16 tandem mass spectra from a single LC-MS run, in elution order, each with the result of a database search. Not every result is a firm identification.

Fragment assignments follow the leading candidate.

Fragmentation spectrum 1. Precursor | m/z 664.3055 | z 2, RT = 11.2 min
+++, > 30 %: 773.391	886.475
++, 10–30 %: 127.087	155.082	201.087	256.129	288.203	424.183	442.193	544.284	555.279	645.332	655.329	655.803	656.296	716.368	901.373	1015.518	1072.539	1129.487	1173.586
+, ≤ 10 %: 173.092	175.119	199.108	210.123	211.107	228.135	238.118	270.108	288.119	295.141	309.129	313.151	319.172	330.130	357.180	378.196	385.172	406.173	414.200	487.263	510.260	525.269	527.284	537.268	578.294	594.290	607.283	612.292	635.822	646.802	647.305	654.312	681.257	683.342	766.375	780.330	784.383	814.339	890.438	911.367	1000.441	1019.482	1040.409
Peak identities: 175.119 is y1; 288.203 is y2; 890.438 is y7; 1019.482 is y8; 607.283 is y9++; 309.129 is b2; 681.257 is b5; 780.330 is b6; 911.367 is b7; 1040.409 is b8
Best candidate: NH[+57.0215]ENEVMELR
Reliability: doubtful, 35%
Also possible: none found
Measured neutral mass: 1326.596 Da

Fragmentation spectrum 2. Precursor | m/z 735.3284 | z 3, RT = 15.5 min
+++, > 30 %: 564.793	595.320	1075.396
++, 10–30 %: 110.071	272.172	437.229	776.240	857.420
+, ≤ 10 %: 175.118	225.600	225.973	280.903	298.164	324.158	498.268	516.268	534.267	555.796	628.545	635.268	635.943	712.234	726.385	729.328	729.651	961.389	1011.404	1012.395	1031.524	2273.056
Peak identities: 175.118 is y1; 272.172 is y2; 498.268 is y4; 595.320 is y5; 298.164 is y5++; 1031.524 is y9; 516.268 is y9++; 564.793 is y10++; 437.229 is b3; 1075.396 is b8; 1011.404 is b8-CH4SO; 729.328 is p-NH3+++; 324.158 is int PPE; 534.267 is int PPTTH; 110.071 is H immonium
Best candidate: WLHC[+57.0215]M[+15.9949]TDDPPTTHPPEPR with an M+1 precursor
Reliability: fairly confident, 90%
Also possible: none found
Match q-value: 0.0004
Species: Scophthalmus maximus
Measured neutral mass: 2202.963 Da (M+1 peak)

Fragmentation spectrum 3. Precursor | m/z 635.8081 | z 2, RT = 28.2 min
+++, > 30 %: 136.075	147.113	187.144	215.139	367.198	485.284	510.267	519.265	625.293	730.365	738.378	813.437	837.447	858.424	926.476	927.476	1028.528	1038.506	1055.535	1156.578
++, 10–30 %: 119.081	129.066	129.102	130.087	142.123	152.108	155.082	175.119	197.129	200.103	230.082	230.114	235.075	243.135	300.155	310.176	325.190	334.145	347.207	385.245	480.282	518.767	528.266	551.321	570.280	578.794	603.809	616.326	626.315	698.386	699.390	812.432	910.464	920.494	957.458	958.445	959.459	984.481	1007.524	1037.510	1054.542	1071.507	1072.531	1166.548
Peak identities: 175.119 is y1; 347.207 is y3; 510.267 is y4; 625.293 is y5; 738.378 is y6; 837.447 is y7; 984.481 is y8; 1071.507 is y9; 129.066 is b2; 200.103 is b3; 603.809 is p-CH4SO++; 230.114 is int AAS; 334.145 is int SM[+15.9949]V; 136.075 is Y immonium
Best candidate: GAASM[+15.9949]VLDYATR
Reliability: confident, 99%
Also possible: none found
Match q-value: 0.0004
Measured neutral mass: 1269.602 Da

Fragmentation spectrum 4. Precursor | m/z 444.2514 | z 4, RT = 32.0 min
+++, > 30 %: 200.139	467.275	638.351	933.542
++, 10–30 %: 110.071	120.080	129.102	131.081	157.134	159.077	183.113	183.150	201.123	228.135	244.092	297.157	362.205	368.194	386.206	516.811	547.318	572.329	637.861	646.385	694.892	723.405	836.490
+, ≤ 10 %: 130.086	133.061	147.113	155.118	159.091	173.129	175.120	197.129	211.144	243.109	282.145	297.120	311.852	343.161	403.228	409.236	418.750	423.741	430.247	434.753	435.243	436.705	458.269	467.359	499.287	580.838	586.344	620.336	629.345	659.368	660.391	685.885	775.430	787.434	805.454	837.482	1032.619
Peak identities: 147.113 is y1; 430.247 is y3; 586.344 is y4; 723.405 is y5; 362.205 is y5++; 836.490 is y6; 418.750 is y6++; 933.542 is y7; 467.275 is y7++; 311.852 is y7+++; 1032.619 is y8; 516.811 is y8++; 580.838 is y9++; 638.351 is y10++; 694.892 is y11++; 228.135 is b2; 386.206 is b4; 499.287 is b5; 129.102 is y1-H2O; 130.086 is y1-NH3; 572.329 is y9-NH3++; 297.157 is b3-H2O; 368.194 is b4-H2O; 200.139 is a2; 131.081 is int SA-CO; 159.077 is int SA; 173.129 is int LS-CO; 183.113 is int LS-H2O; 183.150 is int PL-CO; 197.129 is int VP; 201.123 is int LS; 211.144 is int PL; 244.092 is int N[+0.9840]Q; 343.161 is int N[+0.9840]QV; 787.434 is int PLHRPW; 110.071 is H immonium; 159.091 is W immonium
Best candidate: NLSAIN[+0.9840]QVPLHRPWK
Reliability: fairly confident, 85%
Also possible: none found
Measured neutral mass: 1772.976 Da

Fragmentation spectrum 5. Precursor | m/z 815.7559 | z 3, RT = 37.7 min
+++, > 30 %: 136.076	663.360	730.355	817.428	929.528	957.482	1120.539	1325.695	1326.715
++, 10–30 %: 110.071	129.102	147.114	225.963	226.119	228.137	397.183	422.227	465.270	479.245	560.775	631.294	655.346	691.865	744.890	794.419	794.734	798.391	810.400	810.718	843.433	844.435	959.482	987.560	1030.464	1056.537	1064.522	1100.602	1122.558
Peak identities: 147.114 is y1; 929.528 is y9; 465.270 is y9++; 1100.602 is y11; 1325.695 is y13; 663.360 is y13++; 744.890 is y14++; 631.294 is b5; 730.355 is b6; 843.433 is b7; 422.227 is b7++; 957.482 is b8; 479.245 is b8++; 1120.539 is b9; 560.775 is b9++; 129.102 is y1-H2O; 798.391 is b14-H2O++; 794.419 is p-CH4SO+++; 226.119 is int PQ; 228.137 is int IN; 397.183 is int PQGN; 136.076 is Y immonium
Best candidate: [+57.0215]-KM[+15.9949]PSNVINYPQGNPAELSVSVK
Reliability: doubtful, 30%
Also possible: none found
Measured neutral mass: 2444.246 Da

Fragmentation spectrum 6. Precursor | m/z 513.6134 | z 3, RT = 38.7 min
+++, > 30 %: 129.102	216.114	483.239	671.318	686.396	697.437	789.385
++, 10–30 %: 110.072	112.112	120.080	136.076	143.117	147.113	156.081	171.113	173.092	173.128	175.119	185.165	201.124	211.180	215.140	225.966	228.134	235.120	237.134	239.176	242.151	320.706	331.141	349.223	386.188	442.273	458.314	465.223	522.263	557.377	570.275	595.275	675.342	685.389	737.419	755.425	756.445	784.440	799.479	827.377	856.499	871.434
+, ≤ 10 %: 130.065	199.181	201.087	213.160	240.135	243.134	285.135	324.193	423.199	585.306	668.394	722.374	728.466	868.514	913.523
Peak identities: 386.188 is y3; 483.239 is y4; 570.275 is y5; 671.318 is y6; 871.434 is y8; 243.134 is b2; 668.394 is b6; 755.425 is b7; 868.514 is b8; 737.419 is b7-H2O; 215.140 is a2; 423.199 is int TSPH; 110.072 is H immonium
Best candidate: LEKPSISLTSPHVM
Reliability: confident, 99%
Also possible: none found
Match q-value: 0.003
Measured neutral mass: 1537.818 Da

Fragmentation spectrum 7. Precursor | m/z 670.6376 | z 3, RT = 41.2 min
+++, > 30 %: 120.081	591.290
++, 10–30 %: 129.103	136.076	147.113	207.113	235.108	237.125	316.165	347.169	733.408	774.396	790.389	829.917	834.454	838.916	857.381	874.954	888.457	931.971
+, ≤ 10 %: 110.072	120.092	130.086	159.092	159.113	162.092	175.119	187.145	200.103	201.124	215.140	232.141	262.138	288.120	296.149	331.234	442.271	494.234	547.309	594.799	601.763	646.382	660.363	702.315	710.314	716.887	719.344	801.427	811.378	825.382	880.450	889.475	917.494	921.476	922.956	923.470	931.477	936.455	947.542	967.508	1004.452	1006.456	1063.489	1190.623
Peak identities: 175.119 is y1; 232.141 is y2; 347.169 is y3; 494.234 is y4; 591.290 is y5; 296.149 is y5++; 719.344 is y6; 790.389 is y7; 1006.456 is y9; 710.314 is b6; 857.381 is b7; 1004.452 is b8; 702.315 is y6-NH3; 601.763 is b10-H2O++; 201.124 is a2; 288.120 is int SEA; 110.072 is H immonium; 120.081 is F immonium
Best candidate: LDHNTEFFSEAQPFN[+0.9840]GR
Reliability: confident, 98%
Also possible: none found
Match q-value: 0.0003
Measured neutral mass: 2008.891 Da

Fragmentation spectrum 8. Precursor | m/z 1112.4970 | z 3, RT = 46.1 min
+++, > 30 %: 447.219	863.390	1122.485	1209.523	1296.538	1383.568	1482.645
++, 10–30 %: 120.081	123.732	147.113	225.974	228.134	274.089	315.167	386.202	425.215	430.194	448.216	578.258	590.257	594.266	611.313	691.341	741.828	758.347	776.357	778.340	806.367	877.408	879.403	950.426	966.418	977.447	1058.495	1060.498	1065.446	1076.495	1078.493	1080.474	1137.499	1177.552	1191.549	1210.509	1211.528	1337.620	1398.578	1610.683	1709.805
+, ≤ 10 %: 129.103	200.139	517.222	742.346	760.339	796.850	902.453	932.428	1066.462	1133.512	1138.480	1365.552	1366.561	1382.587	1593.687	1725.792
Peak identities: 147.113 is y1; 447.219 is y4; 578.258 is y5; 691.341 is y6; 806.367 is y7; 863.390 is y8; 950.426 is y9; 1065.446 is y10; 1122.485 is y11; 1209.523 is y12; 1296.538 is y13; 1383.568 is y14; 1482.645 is y15; 741.828 is y15++; 1610.683 is y16; 315.167 is b4; 386.202 is b5; 590.257 is b7; 776.357 is b9; 977.447 is b12; 1076.495 is b13; 1133.512 is b14; 1337.620 is b16; 129.103 is y1-H2O; 430.194 is y4-NH3; 932.428 is y9-H2O; 1365.552 is y14-H2O; 1366.561 is y14-NH3; 1593.687 is y16-NH3; 796.850 is y16-H2O++; 425.215 is b6-H2O; 758.347 is b9-H2O; 1058.495 is b13-H2O; 200.139 is int VQ-CO; 228.134 is int VQ; 120.081 is F immonium
Best candidate: SGLGAGM[+15.9949]SVGSGVGGFSNSVQVSSSGN[+0.9840]SGDIMGNEK with an M+1 precursor
Reliability: fairly confident, 90%
Also possible: none found
Measured neutral mass: 3334.469 Da (M+1 peak)

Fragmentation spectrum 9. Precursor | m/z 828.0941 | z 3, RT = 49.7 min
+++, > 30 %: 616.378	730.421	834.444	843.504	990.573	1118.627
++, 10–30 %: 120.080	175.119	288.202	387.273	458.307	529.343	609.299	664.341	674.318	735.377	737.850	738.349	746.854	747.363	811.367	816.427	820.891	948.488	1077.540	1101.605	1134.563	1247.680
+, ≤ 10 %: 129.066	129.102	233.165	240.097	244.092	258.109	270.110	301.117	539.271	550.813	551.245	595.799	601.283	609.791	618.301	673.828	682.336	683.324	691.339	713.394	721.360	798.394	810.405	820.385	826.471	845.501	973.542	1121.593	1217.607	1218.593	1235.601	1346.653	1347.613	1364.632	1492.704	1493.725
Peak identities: 175.119 is y1; 288.202 is y2; 387.273 is y3; 458.307 is y4; 529.343 is y5; 616.378 is y6; 730.421 is y7; 843.504 is y8; 990.573 is y9; 1118.627 is y10; 1247.680 is y11; 664.341 is b6; 735.377 is b7; 834.444 is b8; 948.488 is b9; 1077.540 is b10; 539.271 is b10++; 1134.563 is b11; 1235.601 is b12; 618.301 is b12++; 1364.632 is b13; 1492.704 is b14; 746.854 is b14++; 820.385 is b15++; 713.394 is y7-NH3; 826.471 is y8-NH3; 973.542 is y9-NH3; 1101.605 is y10-NH3; 550.813 is y10-H2O++; 816.427 is b8-H2O; 1217.607 is b12-H2O; 1218.593 is b12-NH3; 609.299 is b12-H2O++; 609.791 is b12-NH3++; 1346.653 is b13-H2O; 1347.613 is b13-NH3; 673.828 is b13-H2O++; 674.318 is b13-NH3++; 737.850 is b14-H2O++; 738.349 is b14-NH3++; 240.097 is int EQ-H2O; 244.092 is int NE; 258.109 is int EQ; 301.117 is int NEG; 120.080 is F immonium; 820.891 is b15++ iso1
Best candidate: LGEHNIAVNEGTEQFINSAAVIR
Reliability: leaning, 75%
Also possible: none found
Measured neutral mass: 2481.260 Da

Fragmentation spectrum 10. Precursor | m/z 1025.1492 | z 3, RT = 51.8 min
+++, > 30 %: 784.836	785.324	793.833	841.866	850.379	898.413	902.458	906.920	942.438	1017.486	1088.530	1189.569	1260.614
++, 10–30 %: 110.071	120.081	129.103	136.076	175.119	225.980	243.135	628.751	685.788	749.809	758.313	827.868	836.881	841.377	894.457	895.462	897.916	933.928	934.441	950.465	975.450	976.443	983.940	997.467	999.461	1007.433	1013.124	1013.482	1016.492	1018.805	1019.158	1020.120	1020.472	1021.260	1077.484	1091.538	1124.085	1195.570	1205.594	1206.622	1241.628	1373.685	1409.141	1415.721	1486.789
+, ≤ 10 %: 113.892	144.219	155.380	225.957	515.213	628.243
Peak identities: 175.119 is y1; 902.458 is y8; 1017.486 is y9; 1088.530 is y10; 1189.569 is y11; 1260.614 is y12; 1373.685 is y13; 1486.789 is y14; 758.313 is b12++; 793.833 is b13++; 850.379 is b14++; 906.920 is b15++; 942.438 is b16++; 628.243 is b10-H2O++; 749.809 is b12-NH3++; 784.836 is b13-H2O++; 785.324 is b13-NH3++; 841.377 is b14-H2O++; 841.866 is b14-NH3++; 897.916 is b15-H2O++; 898.413 is b15-NH3++; 933.928 is b16-NH3++; 1077.484 is b19-NH3++; 1018.805 is p-H2O+++; 243.135 is int EL; 110.071 is H immonium
Best candidate: QQHEESMHHELEALLATADPTEAEISR with an M+1 precursor
Reliability: fairly confident, 90%
Also possible: none found
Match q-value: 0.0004
Measured neutral mass: 3072.426 Da (M+1 peak)

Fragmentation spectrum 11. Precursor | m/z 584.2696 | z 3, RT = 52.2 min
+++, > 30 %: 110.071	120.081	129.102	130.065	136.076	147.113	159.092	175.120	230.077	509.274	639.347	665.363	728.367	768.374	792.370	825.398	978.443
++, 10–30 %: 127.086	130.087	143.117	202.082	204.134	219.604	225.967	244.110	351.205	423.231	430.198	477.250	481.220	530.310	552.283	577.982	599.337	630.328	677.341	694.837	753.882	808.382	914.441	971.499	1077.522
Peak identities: 175.120 is y1; 530.310 is y4; 677.341 is y5; 792.370 is y6; 978.443 is y7; 1077.522 is y8; 230.077 is b2; 430.198 is b4; 728.367 is y6-CH4SO; 481.220 is y7-NH3++; 202.082 is a2; 159.092 is W immonium
Best candidate: DNISGWVWDM[+15.9949]QQVR with an M+1 precursor
Reliability: fairly confident, 90%
Also possible: none found
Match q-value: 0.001
Measured neutral mass: 1749.787 Da (M+1 peak)

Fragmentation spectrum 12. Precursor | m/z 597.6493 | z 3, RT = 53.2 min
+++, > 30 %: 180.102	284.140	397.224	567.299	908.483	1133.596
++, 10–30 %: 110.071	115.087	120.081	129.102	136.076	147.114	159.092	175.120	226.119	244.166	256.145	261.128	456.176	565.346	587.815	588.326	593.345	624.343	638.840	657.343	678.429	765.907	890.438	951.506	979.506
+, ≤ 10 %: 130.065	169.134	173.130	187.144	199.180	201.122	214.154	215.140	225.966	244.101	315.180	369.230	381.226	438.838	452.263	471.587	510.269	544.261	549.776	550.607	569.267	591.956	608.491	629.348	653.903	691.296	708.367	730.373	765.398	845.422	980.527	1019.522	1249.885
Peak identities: 147.114 is y1; 244.166 is y2; 381.226 is y3; 452.263 is y4; 565.346 is y5; 678.429 is y6; 908.483 is y8; 1133.596 is y10; 567.299 is y10++; 765.398 is y13++; 261.128 is b2; 544.261 is b4; 657.343 is b5; 129.102 is y1-H2O; 1019.522 is y9-NH3; 510.269 is y9-NH3++; 708.367 is y12-NH3++; 593.345 is b5-CH4SO; 629.348 is a5; 397.224 is int PWI; 456.176 is int PQN[+0.9840]D; 110.071 is H immonium; 159.092 is W immonium
Best candidate: LM[+15.9949]PWIPQN[+0.9840]DLLAHPK with an M+1 precursor
Reliability: fairly confident, 90%
Also possible: none found
Measured neutral mass: 1789.926 Da (M+1 peak)

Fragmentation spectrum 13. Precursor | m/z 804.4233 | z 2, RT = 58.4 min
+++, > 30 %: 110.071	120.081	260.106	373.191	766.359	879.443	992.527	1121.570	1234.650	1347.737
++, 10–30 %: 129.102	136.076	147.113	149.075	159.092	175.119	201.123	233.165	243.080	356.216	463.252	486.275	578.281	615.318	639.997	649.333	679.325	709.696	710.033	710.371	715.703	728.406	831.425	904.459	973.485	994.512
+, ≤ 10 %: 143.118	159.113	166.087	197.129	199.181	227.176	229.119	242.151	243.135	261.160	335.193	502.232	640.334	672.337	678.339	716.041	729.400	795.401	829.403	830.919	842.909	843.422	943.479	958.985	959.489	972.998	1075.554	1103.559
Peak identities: 147.113 is y1; 335.193 is y3; 463.252 is y4; 578.281 is y5; 679.325 is y6; 766.359 is y7; 879.443 is y8; 992.527 is y9; 1121.570 is y10; 1234.650 is y11; 1347.737 is y12; 260.106 is b2; 373.191 is b3; 486.275 is b4; 615.318 is b5; 728.406 is b6; 129.102 is y1-H2O; 1103.559 is y10-H2O; 729.400 is y13-H2O++; 243.080 is b2-NH3; 199.181 is int LL-CO; 201.123 is int IS; 227.176 is int LL; 242.151 is int QL; 243.135 is int LE; 356.216 is int LLE
Best candidate: MQLLEIISTDQTSK with an M+1 precursor
Reliability: confident, 99%
Also possible: none found
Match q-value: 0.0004
Measured neutral mass: 1606.832 Da (M+1 peak)

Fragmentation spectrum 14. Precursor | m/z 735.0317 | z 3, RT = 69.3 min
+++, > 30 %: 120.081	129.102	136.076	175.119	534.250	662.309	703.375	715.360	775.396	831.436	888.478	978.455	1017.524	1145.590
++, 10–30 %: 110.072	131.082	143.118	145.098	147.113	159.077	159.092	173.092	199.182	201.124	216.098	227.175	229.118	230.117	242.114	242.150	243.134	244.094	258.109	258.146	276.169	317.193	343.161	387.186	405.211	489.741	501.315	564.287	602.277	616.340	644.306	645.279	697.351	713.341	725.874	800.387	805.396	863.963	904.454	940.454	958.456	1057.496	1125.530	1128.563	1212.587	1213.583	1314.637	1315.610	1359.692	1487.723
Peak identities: 175.119 is y1; 317.193 is y3; 501.315 is y5; 616.340 is y6; 703.375 is y7; 831.436 is y8; 978.455 is y9; 489.741 is y9++; 1125.530 is y10; 1212.587 is y11; 1487.723 is y13; 173.092 is b2; 715.360 is b7; 662.309 is y12-NH3++; 242.114 is b3-H2O; 697.351 is b7-H2O; 145.098 is a2; 343.161 is int DQV; 387.186 is int ASID; 120.081 is F immonium; 1213.583 is y11 iso1
Best candidate: TASIDQVFQSFM[+15.9949]QSDLAAAR with an M+1 precursor
Reliability: fairly confident, 90%
Also possible: none found
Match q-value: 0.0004
Measured neutral mass: 2202.073 Da (M+1 peak)

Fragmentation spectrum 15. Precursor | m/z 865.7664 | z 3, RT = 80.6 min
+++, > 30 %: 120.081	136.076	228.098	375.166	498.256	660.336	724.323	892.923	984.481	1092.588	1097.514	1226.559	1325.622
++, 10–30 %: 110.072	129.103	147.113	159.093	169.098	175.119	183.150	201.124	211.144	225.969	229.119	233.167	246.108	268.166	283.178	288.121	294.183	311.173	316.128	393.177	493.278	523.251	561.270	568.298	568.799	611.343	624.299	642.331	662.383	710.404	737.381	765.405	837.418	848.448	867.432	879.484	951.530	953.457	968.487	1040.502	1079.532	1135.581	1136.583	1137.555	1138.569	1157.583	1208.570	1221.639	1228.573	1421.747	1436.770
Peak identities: 147.113 is y1; 294.183 is y2; 523.251 is y4; 624.299 is y5; 737.381 is y6; 953.457 is y8; 1040.502 is y9; 1097.514 is y10; 1226.559 is y11; 1325.622 is y12; 968.487 is y18++; 246.108 is b2; 393.177 is b3; 561.270 is b5; 660.336 is b6; 1157.583 is b11; 129.103 is y1-H2O; 228.098 is b2-H2O; 375.166 is b3-H2O; 642.331 is b6-H2O; 169.098 is int PA; 183.150 is int PI-CO; 201.124 is int DI-CO; 211.144 is int PI; 229.119 is int DI; 268.166 is int PAV; 288.121 is int TAD; 498.256 is int PITAD; 611.343 is int PITADI; 120.081 is F immonium
Best candidate: [+57.0215]-STFPAVPITADIVEGSSELTDNFK
Reliability: leaning, 70%
Also possible: none found
Measured neutral mass: 2594.277 Da

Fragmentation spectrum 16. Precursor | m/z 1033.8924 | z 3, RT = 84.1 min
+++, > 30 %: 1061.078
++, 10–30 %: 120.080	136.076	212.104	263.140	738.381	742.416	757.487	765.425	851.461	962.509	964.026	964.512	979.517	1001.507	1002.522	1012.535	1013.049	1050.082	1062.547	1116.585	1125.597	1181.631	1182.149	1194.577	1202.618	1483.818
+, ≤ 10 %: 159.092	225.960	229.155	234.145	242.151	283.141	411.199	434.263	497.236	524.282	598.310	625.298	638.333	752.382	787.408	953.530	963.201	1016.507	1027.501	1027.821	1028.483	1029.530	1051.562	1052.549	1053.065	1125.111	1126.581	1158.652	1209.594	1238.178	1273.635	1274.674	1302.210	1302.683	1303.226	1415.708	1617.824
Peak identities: -
Best candidate: no reliable match
Measured neutral mass: 3098.655 Da

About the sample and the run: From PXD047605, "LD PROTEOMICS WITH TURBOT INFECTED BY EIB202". Species of origin: Scophthalmus maximus. Experimental condition: material: liver lipid droplets; time: 48 hours post-injection; treatment: PBS injection (control). The digest was prepared with trypsin. How were the spectra acquired? On Q Exactive HF, using HCD.